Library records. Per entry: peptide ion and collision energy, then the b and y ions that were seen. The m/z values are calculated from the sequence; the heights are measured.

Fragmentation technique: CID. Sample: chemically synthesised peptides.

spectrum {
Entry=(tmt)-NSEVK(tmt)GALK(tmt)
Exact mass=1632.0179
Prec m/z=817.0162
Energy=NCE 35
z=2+
No.;Product m/z;abundance;ion
1;617.418;1000;y4
2;376.276;910;y1
3;1257.757;750;b8
4;560.397;720;y3
5;1016.614;630;b5
6;537.376;570;y6 2+
7;974.676;540;y5
8;489.360;510;y2
9;1073.745;490;y6
10;645.413;450;y8 2+
11;1144.673;420;b7
12;629.382;410;b8 2+
13;572.840;330;b7 2+
14;659.356;290;b4
15;1289.819;280;y8
16;487.842;190;y5 2+
17;344.213;180;b1
18;431.245;150;b2
19;1202.787;140;y7
20;508.811;100;b5 2+
21;601.897;100;y7 2+
}

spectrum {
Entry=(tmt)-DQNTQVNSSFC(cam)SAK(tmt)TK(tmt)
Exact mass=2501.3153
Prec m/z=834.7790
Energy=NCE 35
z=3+
No.;Product m/z;abundance;ion
1;794.432;1000;y10 2+
2;816.405;922;b5
3;1013.507;922;b14 2+
4;1079.570;672;y15 2+
5;737.410;625;y9 2+
6;915.473;625;b6
7;477.323;547;y2
8;958.519;547;y13 2+
9;345.197;516;b1
10;376.276;484;y1
11;576.844;484;y6 2+
12;1152.681;484;y6
13;587.299;453;b3
14;992.650;438;y5
15;1015.541;422;y14 2+
16;650.378;375;y7 2+
17;693.894;359;y8 2+
18;473.256;297;b2
19;905.618;297;y4
20;1029.516;297;b7
21;496.829;281;y5 2+
22;688.346;281;b4
23;843.966;203;y11 2+
24;453.313;188;y4 2+
25;907.995;188;y12 2+
26;1299.750;188;y7
27;417.794;172;y3 2+
28;1064.031;172;b15 2+
29;1203.580;172;b9
30;1116.548;156;b8
31;1587.856;156;y10
32;1510.679;125;b11
33;1350.649;94;b10
34;1386.781;94;y8
35;1473.814;94;y9
36;1668.749;62;b13
37;1686.925;62;y11
38;1597.711;47;b12
}

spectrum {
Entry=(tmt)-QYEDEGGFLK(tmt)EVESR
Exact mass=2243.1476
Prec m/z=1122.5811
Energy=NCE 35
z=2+
No.;Product m/z;abundance;ion
1;765.362;1000;b4
2;1479.800;960;y11
3;1350.758;460;y10
4;894.404;330;b5
5;740.404;300;y11 2+
6;1089.646;280;y7
7;1035.525;210;b14 2+
8;1594.827;210;y12
9;650.335;180;b3
10;1983.011;180;b13
11;877.954;160;b11 2+
12;1008.447;140;b7
13;992.009;130;b13 2+
14;1754.900;120;b11
15;1886.933;120;y14
16;976.562;110;y6
17;358.229;100;b1
18;490.262;100;y4
19;1155.516;100;b8
20;1625.858;100;b10
21;797.917;90;y12 2+
22;927.488;90;b12 2+
23;1268.600;90;b9
24;619.305;80;y5
25;943.970;80;y14 2+
26;521.292;70;b2
27;675.883;70;y10 2+
28;951.426;70;b6
29;1293.736;70;y9
30;1723.870;70;y13
31;1236.715;50;y8
32;1853.969;40;b12
33;813.432;30;b10 2+
34;647.372;20;y9 2+
35;862.439;20;y13 2+
36;391.194;10;y3
37;545.327;10;y7 2+
}

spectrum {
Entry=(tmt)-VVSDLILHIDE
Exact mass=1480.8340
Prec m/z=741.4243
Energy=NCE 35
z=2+
No.;Product m/z;abundance;ion
1;610.384;1000;b9 2+
2;969.618;550;b7
3;553.842;520;b8 2+
4;667.898;400;b10 2+
5;856.534;350;b6
6;513.230;260;y4
7;630.366;170;b4
8;626.314;110;y5
9;428.307;50;b2
10;743.450;50;b5
11;852.483;40;y7
12;329.239;20;b1
13;515.339;20;b3
14;1106.677;20;b8
15;577.309;10;y10 2+
16;1153.610;10;y10
}

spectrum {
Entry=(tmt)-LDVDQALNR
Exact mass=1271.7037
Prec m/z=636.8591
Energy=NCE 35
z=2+
No.;Product m/z;abundance;ion
1;672.377;1000;b4
2;601.342;880;y5
3;458.281;400;b2
4;815.437;310;y7
5;930.464;140;y8
6;871.472;130;b6
7;1098.599;100;b8
8;984.556;90;b7
9;557.350;80;b3
10;800.435;80;b5
11;343.254;60;b1
12;716.369;50;y6
13;473.283;30;y4
14;402.246;20;y3
15;289.162;10;y2
}

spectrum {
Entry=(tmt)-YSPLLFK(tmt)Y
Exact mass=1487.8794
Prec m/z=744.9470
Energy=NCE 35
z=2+
No.;Product m/z;abundance;ion
1;1009.628;1000;y6
2;654.410;720;b7 2+
3;1096.660;640;y7
4;480.266;470;b2
5;686.407;380;y3
6;393.234;360;b1
7;803.486;310;b5
8;539.339;230;y2
9;799.492;210;y4
10;690.402;200;b4
11;950.555;190;b6
12;912.576;70;y5
13;505.318;40;y6 2+
14;548.834;20;y7 2+
15;577.318;10;b3
}

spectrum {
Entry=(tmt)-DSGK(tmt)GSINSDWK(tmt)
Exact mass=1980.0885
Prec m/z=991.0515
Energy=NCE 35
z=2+
No.;Product m/z;abundance;ion
1;818.957;1000;y11 2+
2;562.355;820;y2
3;1419.748;600;b10
4;710.378;230;b10 2+
5;1135.594;90;y8
6;376.276;70;y1
7;846.509;70;b4
8;903.530;70;b5
9;878.457;60;y5
10;764.414;50;y4
11;775.441;50;y10 2+
12;1636.906;50;y11
13;345.197;40;b1
14;1103.646;40;b7
15;1217.689;40;b8
16;677.382;30;y3
17;803.417;30;b11 2+
18;1078.573;30;y7
19;609.348;20;b8 2+
20;746.930;20;y9 2+
21;1549.874;20;y10
22;1605.827;20;b11
23;432.229;10;b2
24;1304.721;10;b9
}

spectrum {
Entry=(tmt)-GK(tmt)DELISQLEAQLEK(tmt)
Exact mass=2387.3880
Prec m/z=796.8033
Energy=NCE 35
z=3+
No.;Product m/z;abundance;ion
1;721.935;1000;b9 2+
2;886.004;670;b12 2+
3;665.393;630;b8 2+
4;505.318;590;y2
5;618.402;560;y3
6;821.974;530;b11 2+
7;817.498;510;y5
8;1007.067;470;b14 2+
9;557.847;440;b6 2+
10;946.541;430;y6
11;942.546;390;b13 2+
12;786.456;380;b10 2+
13;746.461;370;y4
14;380.242;280;b3 2+
15;376.276;260;y1
16;601.363;220;b7 2+
17;501.305;190;b5 2+
18;444.763;180;b4 2+
19;1059.625;170;y7
20;1114.687;170;b6
21;1274.715;120;y9
22;759.477;80;b3
23;872.980;60;y13 2+
24;1001.603;60;b5
25;1201.719;50;b7
26;1187.683;40;y8
27;1629.926;40;y12
28;888.519;30;b4
29;1329.778;30;b8
30;1442.862;30;b9
31;1387.799;20;y10
32;1571.905;20;b10
33;1642.942;20;b11
34;530.316;10;y7 2+
35;1500.883;10;y11
}

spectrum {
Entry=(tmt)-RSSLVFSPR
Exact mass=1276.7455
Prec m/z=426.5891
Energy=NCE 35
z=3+
No.;Product m/z;abundance;ion
1;503.798;1000;b7 2+
2;506.272;980;y4
3;460.282;370;b6 2+
4;605.341;350;y5
5;386.748;310;b5 2+
6;359.204;280;y3
7;560.335;270;b3
8;280.671;220;b3 2+
9;272.172;200;y2
10;337.213;160;b4 2+
11;552.324;150;b8 2+
12;175.119;120;y1
13;193.639;110;b1 2+
14;237.155;100;b2 2+
15;446.748;90;y8 2+
16;718.425;90;y6
17;673.419;70;b4
18;772.488;70;b5
19;805.457;70;y7
20;253.640;40;y4 2+
21;473.303;40;b2
22;892.489;30;y8
23;303.174;20;y5 2+
24;919.556;20;b6
25;1006.588;20;b7
26;180.106;10;y3 2+
27;386.271;10;b1
}

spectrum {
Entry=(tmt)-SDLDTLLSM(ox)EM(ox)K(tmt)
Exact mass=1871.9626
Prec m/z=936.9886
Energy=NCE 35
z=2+
No.;Product m/z;abundance;ion
1;660.340;1000;b4
2;874.472;850;b6
3;1213.637;400;y8
4;432.229;380;b2
5;987.556;380;b7
6;886.421;290;y5
7;376.276;170;y1
8;1441.748;160;y10
9;761.388;130;b5
10;999.505;130;y6
11;545.313;110;b3
12;1074.588;110;b8
13;523.311;100;y2
14;1350.666;80;b10
15;1497.701;80;b11
16;652.354;70;y3
17;1328.664;70;y9
18;799.389;60;y4
19;1112.589;40;y7
20;317.202;30;b1
21;1221.623;20;b9
22;721.378;10;y10 2+
23;1556.775;10;y11
}

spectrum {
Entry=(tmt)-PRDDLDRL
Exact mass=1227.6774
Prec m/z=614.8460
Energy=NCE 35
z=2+
No.;Product m/z;abundance;ion
1;549.299;1000;b7 2+
2;941.489;833;b6
3;713.378;818;b4
4;516.314;773;y4
5;598.351;636;b3
6;288.203;500;y2
7;631.341;424;y5
8;483.324;182;b2
9;471.248;167;b6 2+
10;403.230;91;y3
11;746.368;76;y6
12;357.193;61;b4 2+
13;413.735;30;b5 2+
14;826.462;30;b5
}

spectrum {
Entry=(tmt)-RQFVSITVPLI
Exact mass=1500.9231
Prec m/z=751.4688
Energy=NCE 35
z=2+
No.;Product m/z;abundance;ion
1;685.922;1000;b10 2+
2;580.853;640;b8 2+
3;1160.699;620;b8
4;531.319;360;b7 2+
5;629.379;330;b9 2+
6;342.239;200;y3
7;1061.630;70;b7
8;960.583;60;b6
9;441.307;50;y4
10;655.439;50;y6
11;661.398;50;b3
12;480.795;40;b6 2+
13;1116.666;40;y10
14;424.253;30;b5 2+
15;514.330;30;b2
16;542.355;30;y5
17;760.467;30;b4
18;245.186;20;y2
19;386.271;20;b1
20;847.499;20;b5
21;988.608;20;y9
22;1257.752;10;b9
23;1370.836;10;b10
}

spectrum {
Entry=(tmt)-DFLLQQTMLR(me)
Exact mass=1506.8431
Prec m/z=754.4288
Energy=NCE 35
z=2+
No.;Product m/z;abundance;ion
1;345.197;1000;b1
2;605.350;360;b3
3;718.434;360;b4
4;903.508;310;y7
5;1163.661;290;y9
6;846.492;250;b5
7;492.266;210;b2
8;790.424;210;y6
9;1016.592;190;y8
10;1206.639;120;b8
11;1319.723;120;b9
12;974.551;110;b6
13;662.365;90;y5
14;1075.599;90;b7
15;534.307;50;y4
16;433.259;30;y3
17;302.219;10;y2
}